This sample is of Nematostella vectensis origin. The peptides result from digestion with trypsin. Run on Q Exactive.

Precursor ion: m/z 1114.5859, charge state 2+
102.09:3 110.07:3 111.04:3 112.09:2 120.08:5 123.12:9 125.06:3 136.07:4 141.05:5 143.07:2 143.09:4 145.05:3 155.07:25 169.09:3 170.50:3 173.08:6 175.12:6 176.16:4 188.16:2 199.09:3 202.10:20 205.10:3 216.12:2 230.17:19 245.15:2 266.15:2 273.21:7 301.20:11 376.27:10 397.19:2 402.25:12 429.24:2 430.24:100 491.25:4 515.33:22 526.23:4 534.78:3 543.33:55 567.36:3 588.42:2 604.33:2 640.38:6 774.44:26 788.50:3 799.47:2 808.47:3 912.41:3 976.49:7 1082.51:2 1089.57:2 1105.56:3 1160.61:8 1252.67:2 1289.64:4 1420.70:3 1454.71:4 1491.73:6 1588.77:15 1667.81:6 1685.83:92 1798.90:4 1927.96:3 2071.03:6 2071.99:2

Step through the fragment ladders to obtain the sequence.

Neutral mass 2227.157 Da (precursor m/z 1114.5859, 2+).

y series, C-terminal residue first, counted from water plus a proton (19.018):
y1 175.12: +156.10 = R
y 491.25: +316.13 = a gap that may be C(+57.02) + R (this step gives no order)
y 604.33: +113.08 = L/I
y 774.44: +170.11 = a gap that may be A + V, or G + L/I (this step gives no order)
y 976.49: +202.05 = a gap that may be D + S (this step gives no order)
y 1089.57: +113.08 = L/I
y 1160.61: +71.04 = A
y 1289.64: +129.03 = E
y 1491.73: +202.09 = a gap that may be A + M, or T + T (this step gives no order)
y 1588.77: +97.04 = P
y 1685.83: +97.06 = P
y 1798.90: +113.07 = L/I
What is left from the last y ion to MH+: 429.26 = a gap that may be L/I + S, or T + V, after taking off the terminal +229.16 (this step gives no order)

b ions in order from the N-terminus, measured from a proton (1.007):
b1 301.20: +300.19 = A with the terminal +229.16
b2 430.24: +129.04 = E
b3 543.33: +113.09 = L/I
b4 640.38: +97.05 = P
b6 808.47: +168.09 = a gap that may be A + P (this step gives no order)
b 1252.67: +444.20 = residues not identified by this step
b 1454.71: +202.04 = a gap that may be D + S (this step gives no order)

Between the cleavages of b 808.47 and y 1491.73, by the precursor mass: 71.03 = A
Between the cleavages of b 808.47 and y 1289.64, by the precursor mass: 131.06 = M

Combined: [TMT6plex]-AELPPAMEAL[202.04 Da][170.11 Da]L[316.13 Da]R. These steps give only the mass of each gap. Each L may be isoleucine.

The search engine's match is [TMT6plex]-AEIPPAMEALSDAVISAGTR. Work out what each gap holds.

202.04: SD, 202.059 by calculation
170.11: AV, 170.106 by calculation
316.13: SAGT, 316.138 by calculation
The whole peptide comes to 2227.172 Da, against 2227.157 measured.

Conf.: probable, 90%
Peak labels: 112.09 imm(R-NH3), 169.09 int PA, 175.12 y1, 230.17 whole tag, 266.15 int PPA, 273.21 a1, 301.20 b1, 397.19 int PPAM, 402.25 a2, 430.24 b2, 491.25 y5, 515.33 a3, 526.23 int PPAME, 543.33 b3, 604.33 y6, 640.38 b4, 774.44 y8, 808.47 b6, 976.49 y10, 1089.57 y11, 1105.56 prec-H2O++, 1160.61 y12, 1252.67 b10, 1289.64 y13, 1420.70 y14, 1454.71 b12, 1491.73 y15, 1588.77 y16, 1667.81 y17-H2O, 1685.83 y17, 1798.90 y18, 1927.96 y19